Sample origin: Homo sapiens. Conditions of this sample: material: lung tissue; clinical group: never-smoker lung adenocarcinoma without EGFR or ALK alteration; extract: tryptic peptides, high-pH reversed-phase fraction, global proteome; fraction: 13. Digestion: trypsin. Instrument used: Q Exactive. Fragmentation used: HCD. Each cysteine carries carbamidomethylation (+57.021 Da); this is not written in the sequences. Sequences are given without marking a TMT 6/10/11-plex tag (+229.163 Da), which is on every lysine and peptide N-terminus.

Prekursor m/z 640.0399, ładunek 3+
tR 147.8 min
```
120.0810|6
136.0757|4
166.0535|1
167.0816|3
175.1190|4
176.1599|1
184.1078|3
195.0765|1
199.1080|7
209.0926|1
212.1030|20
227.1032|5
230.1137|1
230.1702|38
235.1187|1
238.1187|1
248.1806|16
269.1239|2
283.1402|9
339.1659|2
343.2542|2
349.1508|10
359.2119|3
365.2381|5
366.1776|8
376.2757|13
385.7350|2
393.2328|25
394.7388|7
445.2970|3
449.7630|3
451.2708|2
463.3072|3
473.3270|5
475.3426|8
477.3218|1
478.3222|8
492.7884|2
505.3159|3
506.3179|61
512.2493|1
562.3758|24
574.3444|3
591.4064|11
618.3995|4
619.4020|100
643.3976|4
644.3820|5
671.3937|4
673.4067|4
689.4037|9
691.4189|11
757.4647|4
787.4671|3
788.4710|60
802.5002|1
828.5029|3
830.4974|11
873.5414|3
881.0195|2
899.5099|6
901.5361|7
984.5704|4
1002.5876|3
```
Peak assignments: 475.3426: y2 +KV | 562.3758: y3 +S | 691.4189: y4 +E | 788.4710: y5 +P | 394.7388: y5 2+ | 393.2328: b1 +Y | 506.3179: b2 +L | 619.4020: b3 +I | 830.4974: b5 +PN | 901.5361: b6 +A | 1002.5876: b7 +T | 673.4067: y4-H2O | 385.7350: y5-H2O 2+ | 899.5099: y6-NH3 | 449.7630: y6-H2O 2+ | 984.5704: b7-H2O | 365.2381: a1 | 478.3222: a2 | 591.4064: a3 | 802.5002: a5 | 873.5414: a6 | 184.1078: int. PN-CO | 199.1080: int. PE-CO | 209.0926: int. PE-H2O | 212.1030: int. PN | 227.1032: int. PE | 230.1137: int. TQ | 283.1402: int. PNA | 445.2970: int. SK | 512.2493: int. PNATQ | 671.3937: int. PESK | 136.0757: Imm-Y | 230.1702: intact tag
ID: YLIPNATQPESKV
Reliability: 99%
Modifications: only the fixed ones
Chemical formula: C82[13C]8H146N18[15N]2O25
Precursor error: +0.1 ppm
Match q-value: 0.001
Protein match: 14-3-3 protein beta/alpha (YWHAB, P31946)
Location: 106-118
Measured neutral mass: 1917.098 Da
Peptide ends: one end was not made by the enzyme